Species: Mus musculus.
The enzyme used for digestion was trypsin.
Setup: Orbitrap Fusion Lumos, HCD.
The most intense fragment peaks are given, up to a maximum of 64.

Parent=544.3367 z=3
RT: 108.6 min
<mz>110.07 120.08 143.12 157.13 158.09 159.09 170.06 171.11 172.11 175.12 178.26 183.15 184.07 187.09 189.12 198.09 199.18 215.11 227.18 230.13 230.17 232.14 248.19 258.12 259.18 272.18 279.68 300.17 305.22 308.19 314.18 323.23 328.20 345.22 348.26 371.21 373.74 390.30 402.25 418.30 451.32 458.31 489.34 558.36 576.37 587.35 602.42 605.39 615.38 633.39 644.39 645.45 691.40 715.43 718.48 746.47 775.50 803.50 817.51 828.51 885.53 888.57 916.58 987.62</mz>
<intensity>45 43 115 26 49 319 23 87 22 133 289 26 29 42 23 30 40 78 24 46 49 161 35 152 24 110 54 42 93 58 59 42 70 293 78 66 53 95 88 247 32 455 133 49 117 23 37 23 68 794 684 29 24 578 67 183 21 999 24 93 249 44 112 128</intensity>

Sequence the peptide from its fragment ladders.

The precursor, m/z 544.3367 with charge state 3+, has neutral mass 1629.988 Da.

y series, reading in from the C-terminus, initial value water plus a proton (19.018):
y1 175.12: +156.10 = R
y2 232.14: +57.02 = G
y3 345.22: +113.08 = L/I
y4 458.31: +113.09 = L/I
y5 644.39: +186.08 = W
y6 715.43: +71.04 = A
y7 828.51: +113.08 = L/I
y8 885.53: +57.02 = G
Beyond the last y ion, up to the whole peptide (MH+): 745.47 = a gap of unknown composition

From a start of one proton (1.007), the b ions read from the N-terminal end:
b1 418.30: +417.29 = L/I with the terminal +304.21
b2 489.34: +71.04 = A
b3 576.37: +87.03 = S
b4 633.39: +57.02 = G
b5 746.47: +113.08 = L/I
b6 803.50: +57.03 = G
b7 916.58: +113.08 = L/I
b8 987.62: +71.04 = A

With a calculated mass of 1629.989 Da, [TMTpro]-IASGLGLAWIIGR is the matched peptide. Caveat: nothing in these steps tells L from I.

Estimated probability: 99%
Ion assignments:
b6: 803.50
b4: 633.39
y5: 644.39
y6: 715.43
y4: 458.31
Imm-W: 159.09
y3: 345.22
y8: 885.53
b1: 418.30
b5: 746.47
y2: 232.14
int. AW: 258.12
y1: 175.12
b2: 489.34
b8: 987.62
b3: 576.37
int. GL-CO: 143.12
b7: 916.58
int. WI-CO: 272.18
a1: 390.30
y7: 828.51
intact tag: 305.22
int. GL: 171.11
y2-NH3: 215.11
y3-NH3: 328.20
b4-H2O: 615.38
a5: 718.48
int. LAW: 371.21
y5-NH3++: 314.18
b3-H2O: 558.36
y1-NH3: 158.09
int. AW-CO: 230.13
int. WI: 300.17
int. II-CO: 199.18
int. II: 227.18
a4: 605.39
a6: 775.50